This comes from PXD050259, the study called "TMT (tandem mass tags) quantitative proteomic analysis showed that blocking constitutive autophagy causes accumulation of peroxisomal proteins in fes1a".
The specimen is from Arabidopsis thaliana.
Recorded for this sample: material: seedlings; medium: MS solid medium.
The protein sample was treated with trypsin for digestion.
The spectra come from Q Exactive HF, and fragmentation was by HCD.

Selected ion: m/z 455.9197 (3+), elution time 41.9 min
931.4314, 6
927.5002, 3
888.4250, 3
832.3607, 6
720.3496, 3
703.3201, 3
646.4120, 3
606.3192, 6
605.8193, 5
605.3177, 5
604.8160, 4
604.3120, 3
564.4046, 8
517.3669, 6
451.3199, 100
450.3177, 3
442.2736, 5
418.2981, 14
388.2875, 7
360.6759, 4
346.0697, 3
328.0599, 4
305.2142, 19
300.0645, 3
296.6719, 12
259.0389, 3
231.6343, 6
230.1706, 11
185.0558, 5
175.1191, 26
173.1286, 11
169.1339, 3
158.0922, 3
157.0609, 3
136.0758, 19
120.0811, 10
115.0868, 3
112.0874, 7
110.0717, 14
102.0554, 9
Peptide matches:
- (+304.21)-LVEEEMRR	99%
Modifications: a TMTpro tag on the N-terminus | Elemental formula: C51[13C]7H101N15[15N]2O18S | Theoretical neutral mass: 1364.7407 Da | Share of listed intensity explained: 31% | Bonds covered: 5 of 7 | Precursor neutral mass: 1364.737 Da | Residues whose order the peaks leave open: M6-R7
Ions assigned:
immonium E	102.06
immonium R-NH3	112.09
y1-NH3	158.09
y1	175.12
y3 2+	231.63
intact tag	305.21
y5 2+	360.68
b1	418.30
b2	517.37
b3	646.41
y5-NH3	703.32
y5	720.35
y6-NH3	832.36
y7-NH3	931.43